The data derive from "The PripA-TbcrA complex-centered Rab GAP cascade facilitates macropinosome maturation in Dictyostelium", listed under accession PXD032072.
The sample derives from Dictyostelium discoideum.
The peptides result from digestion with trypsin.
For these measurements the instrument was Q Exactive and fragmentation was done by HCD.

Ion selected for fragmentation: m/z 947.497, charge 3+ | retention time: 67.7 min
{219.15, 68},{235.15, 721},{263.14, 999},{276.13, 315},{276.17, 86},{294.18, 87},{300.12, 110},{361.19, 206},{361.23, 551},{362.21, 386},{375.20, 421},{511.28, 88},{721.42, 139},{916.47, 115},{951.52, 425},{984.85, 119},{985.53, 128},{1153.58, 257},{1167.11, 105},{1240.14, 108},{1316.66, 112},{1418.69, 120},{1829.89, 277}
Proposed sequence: VYVFQVFKPSDLTYW(ox)TEGLKEFK
Match probability: 0.40
Measured neutral mass: 2839.469 Da
Marked peaks:
{219.15, 68} <unassigned>,{235.15, 721} <a2>,{263.14, 999} <b2>,{276.13, 315} <int(FQ)>,{276.17, 86} <y2-H2O>,{294.18, 87} <y2>,{300.12, 110} <int(PSD)>,{361.19, 206} <unassigned>,{361.23, 551} <unassigned>,{362.21, 386} <b3>,{375.20, 421} <int(VFQ)>,{511.28, 88} <unassigned>,{721.42, 139} <y6>,{916.47, 115} <unassigned>,{951.52, 425} <y8>,{984.85, 119} <unassigned>,{985.53, 128} <unassigned>,{1153.58, 257} <y9>,{1167.11, 105} <unassigned>,{1240.14, 108} <y20^2+>,{1316.66, 112} <y10>,{1418.69, 120} <unassigned>,{1829.89, 277} <y15>